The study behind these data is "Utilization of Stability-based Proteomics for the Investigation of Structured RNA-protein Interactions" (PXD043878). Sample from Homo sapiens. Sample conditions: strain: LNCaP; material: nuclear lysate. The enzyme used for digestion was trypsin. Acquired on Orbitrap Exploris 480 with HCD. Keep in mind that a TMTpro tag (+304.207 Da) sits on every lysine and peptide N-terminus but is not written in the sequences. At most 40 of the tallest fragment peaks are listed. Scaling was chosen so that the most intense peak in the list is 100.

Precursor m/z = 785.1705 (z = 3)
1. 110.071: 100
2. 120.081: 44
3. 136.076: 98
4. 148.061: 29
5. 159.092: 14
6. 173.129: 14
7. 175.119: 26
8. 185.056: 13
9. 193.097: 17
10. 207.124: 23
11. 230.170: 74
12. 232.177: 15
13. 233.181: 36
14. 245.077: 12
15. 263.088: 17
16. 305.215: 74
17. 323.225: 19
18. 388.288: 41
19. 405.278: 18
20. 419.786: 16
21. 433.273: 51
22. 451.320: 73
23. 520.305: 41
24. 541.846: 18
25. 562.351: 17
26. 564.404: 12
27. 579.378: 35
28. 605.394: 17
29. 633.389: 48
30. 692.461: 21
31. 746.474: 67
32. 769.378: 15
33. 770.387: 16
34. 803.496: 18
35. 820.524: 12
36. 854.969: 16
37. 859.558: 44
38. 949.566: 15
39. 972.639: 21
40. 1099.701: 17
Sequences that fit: {"QSILILKEQIQK": "99%"}
Formula: C89[13C]21H192N20[15N]6O28; Precursor mass error: -1.2 ppm; Matched intensity: 45%; Observed mass: 2352.490 Da; Residues whose order the peaks leave open: none
Ions assigned: 451.320 y1; 579.378 y2; 692.461 y3; 820.524 y4; 949.566 y5; 433.273 b1; 520.305 b2; 633.389 b3; 746.474 b4; 859.558 b5; 972.639 b6; 562.351 y2-NH3; 803.496 y4-NH3; 405.278 a1; 605.394 a3; 305.215 intact tag